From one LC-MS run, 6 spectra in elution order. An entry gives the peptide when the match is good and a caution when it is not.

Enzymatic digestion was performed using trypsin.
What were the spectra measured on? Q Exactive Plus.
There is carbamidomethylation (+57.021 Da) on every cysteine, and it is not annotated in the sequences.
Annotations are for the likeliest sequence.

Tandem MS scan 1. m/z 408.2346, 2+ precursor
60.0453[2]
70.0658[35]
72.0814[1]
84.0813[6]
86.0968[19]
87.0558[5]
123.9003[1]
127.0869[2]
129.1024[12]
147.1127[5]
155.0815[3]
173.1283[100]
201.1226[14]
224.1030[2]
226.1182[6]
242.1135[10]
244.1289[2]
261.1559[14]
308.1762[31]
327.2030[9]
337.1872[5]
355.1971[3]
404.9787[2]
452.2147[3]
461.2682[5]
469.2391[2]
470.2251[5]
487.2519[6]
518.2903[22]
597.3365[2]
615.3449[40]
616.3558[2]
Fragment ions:
m/z 60.0453: a1
m/z 70.0658: immonium P
m/z 84.0813: immonium K-NH3
m/z 86.0968: immonium L/I
m/z 87.0558: immonium N
m/z 127.0869: internal-PG-CO
m/z 129.1024: y1-H2O
m/z 147.1127: y1
m/z 155.0815: internal-PG
m/z 173.1283: a2
m/z 201.1226: b2
m/z 224.1030: internal-PGS-H2O
m/z 242.1135: internal-PGS
m/z 244.1289: y2-NH3
m/z 261.1559: y2
m/z 308.1762: y6++
m/z 327.2030: a4
m/z 337.1872: b4-H2O
m/z 355.1971: b4
m/z 461.2682: y4
m/z 469.2391: internal-PGSIN
m/z 518.2903: y5
m/z 597.3365: y6-H2O
m/z 615.3449: y6
Likeliest peptide: SLPGSINK
Conf.: high
Next best: none
Formula: C35H62N10O12

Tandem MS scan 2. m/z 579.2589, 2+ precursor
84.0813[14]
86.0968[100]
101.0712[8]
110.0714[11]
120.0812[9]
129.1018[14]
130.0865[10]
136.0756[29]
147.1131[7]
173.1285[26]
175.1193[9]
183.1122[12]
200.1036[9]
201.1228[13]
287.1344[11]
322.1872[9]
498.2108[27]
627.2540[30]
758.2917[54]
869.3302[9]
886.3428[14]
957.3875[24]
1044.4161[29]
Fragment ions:
m/z 86.0968: immonium L/I
m/z 101.0712: immonium Q
m/z 136.0756: immonium Y
m/z 173.1285: a2
m/z 175.1193: y1
m/z 183.1122: b2-H2O
m/z 200.1036: internal-AQ
m/z 201.1228: b2
m/z 287.1344: internal-SAQ
m/z 498.2108: y3
m/z 627.2540: y4
m/z 758.2917: y5
m/z 869.3302: y6-NH3
m/z 886.3428: y6
m/z 957.3875: y7
m/z 1044.4161: y8
Likeliest peptide: ISAQMEYCR
Conf.: high
Next best: none
Formula: C47H76N14O16S2

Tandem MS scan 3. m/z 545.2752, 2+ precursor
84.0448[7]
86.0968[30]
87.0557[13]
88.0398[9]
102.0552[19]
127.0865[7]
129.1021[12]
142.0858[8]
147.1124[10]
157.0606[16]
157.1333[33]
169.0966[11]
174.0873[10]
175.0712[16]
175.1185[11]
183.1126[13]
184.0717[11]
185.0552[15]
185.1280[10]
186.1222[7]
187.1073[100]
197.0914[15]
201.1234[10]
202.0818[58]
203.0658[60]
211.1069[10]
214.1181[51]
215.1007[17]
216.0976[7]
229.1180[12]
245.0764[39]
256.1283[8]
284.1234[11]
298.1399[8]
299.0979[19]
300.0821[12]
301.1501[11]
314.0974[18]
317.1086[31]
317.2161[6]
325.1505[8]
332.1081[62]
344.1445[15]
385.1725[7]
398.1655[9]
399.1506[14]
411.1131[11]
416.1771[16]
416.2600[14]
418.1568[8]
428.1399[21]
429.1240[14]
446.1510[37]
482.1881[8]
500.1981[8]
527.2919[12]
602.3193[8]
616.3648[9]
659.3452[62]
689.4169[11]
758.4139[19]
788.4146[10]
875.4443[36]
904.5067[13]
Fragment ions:
m/z 84.0448: immonium E-H2O
m/z 86.0968: immonium L/I
m/z 88.0398: a1
m/z 102.0552: immonium E
m/z 129.1021: y1-H2O
m/z 147.1124: y1
m/z 187.1073: a2
m/z 197.0914: b2-H2O
m/z 215.1007: b2
m/z 284.1234: b3-H2O
m/z 317.1086: internal-SGDG
m/z 317.2161: y3
m/z 616.3648: y6
m/z 788.4146: y8
m/z 875.4443: y9
Likeliest peptide: DVSGDGELAVK
Conf.: medium
Next best: none

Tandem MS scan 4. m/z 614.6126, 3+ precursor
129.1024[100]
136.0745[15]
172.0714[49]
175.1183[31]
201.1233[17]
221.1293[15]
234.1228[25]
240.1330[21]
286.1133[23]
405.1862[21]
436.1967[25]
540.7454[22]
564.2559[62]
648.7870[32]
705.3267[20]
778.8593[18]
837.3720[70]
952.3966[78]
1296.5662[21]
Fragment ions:
m/z 172.0714: b2
m/z 175.1183: y1
m/z 201.1233: internal-IS
m/z 286.1133: b3
m/z 436.1967: y3
m/z 540.7454: y8++
m/z 564.2559: y4
m/z 648.7870: y10++
m/z 705.3267: y11++
m/z 778.8593: y12++
m/z 837.3720: y6
m/z 952.3966: y7
m/z 1296.5662: y10
Likeliest peptide: GNNFISEKDCLQTCR
Conf.: high
Next best: none
Formula: C74H120N24O27S2

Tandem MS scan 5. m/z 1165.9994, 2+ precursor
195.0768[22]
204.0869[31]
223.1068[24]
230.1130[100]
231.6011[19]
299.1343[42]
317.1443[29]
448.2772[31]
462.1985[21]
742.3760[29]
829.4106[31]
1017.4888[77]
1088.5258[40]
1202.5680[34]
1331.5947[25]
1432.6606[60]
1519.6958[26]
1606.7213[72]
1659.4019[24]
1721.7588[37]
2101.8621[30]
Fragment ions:
m/z 230.1130: b2
m/z 299.1343: b3-H2O
m/z 317.1443: b3
m/z 448.2772: y4
m/z 462.1985: b4-H2O
m/z 742.3760: y6
m/z 829.4106: y7
m/z 1017.4888: y9
m/z 1088.5258: y10
m/z 1202.5680: y11
m/z 1432.6606: y13
m/z 1519.6958: y14
m/z 1606.7213: y15
m/z 1721.7588: y16
Likeliest peptide: TQSYEDSSTENASTSYMSTLK picked at isotope +1
Conf.: high
Next best: none
Formula: C95H148N24O42S
Protein: Exported protein IBIS1 (PBANKA_1365500, A0A509AT96)

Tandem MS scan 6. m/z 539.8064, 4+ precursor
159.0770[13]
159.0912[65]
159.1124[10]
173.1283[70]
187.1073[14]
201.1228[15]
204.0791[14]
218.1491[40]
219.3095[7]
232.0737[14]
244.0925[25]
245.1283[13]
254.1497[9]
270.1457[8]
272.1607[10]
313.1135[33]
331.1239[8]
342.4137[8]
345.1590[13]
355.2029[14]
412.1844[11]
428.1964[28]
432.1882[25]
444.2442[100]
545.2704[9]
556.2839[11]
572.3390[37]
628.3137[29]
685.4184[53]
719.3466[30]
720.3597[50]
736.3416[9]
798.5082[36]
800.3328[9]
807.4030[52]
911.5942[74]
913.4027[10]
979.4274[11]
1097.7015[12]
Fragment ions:
m/z 159.1124: internal-SV-CO
m/z 173.1283: a2
m/z 187.1073: internal-SV
m/z 201.1228: b2
m/z 204.0791: internal-CA-CO
m/z 218.1491: y2
m/z 232.0737: internal-CA
m/z 244.0925: internal-DQ
m/z 254.1497: internal-TAV-H2O
m/z 272.1607: internal-TAV
m/z 313.1135: internal-DQS-H2O
m/z 331.1239: internal-DQS
m/z 345.1590: internal-LCA
m/z 432.1882: b4
m/z 444.2442: y4
m/z 545.2704: b5
m/z 572.3390: y5
m/z 628.3137: b6-H2O
m/z 685.4184: y6
m/z 798.5082: y7
m/z 911.5942: y8
m/z 1097.7015: y10
Likeliest peptide: SLCALTAVDQSVLLLKPEAK
Conf.: high
Next best: none
Formula: C95H166N24O30S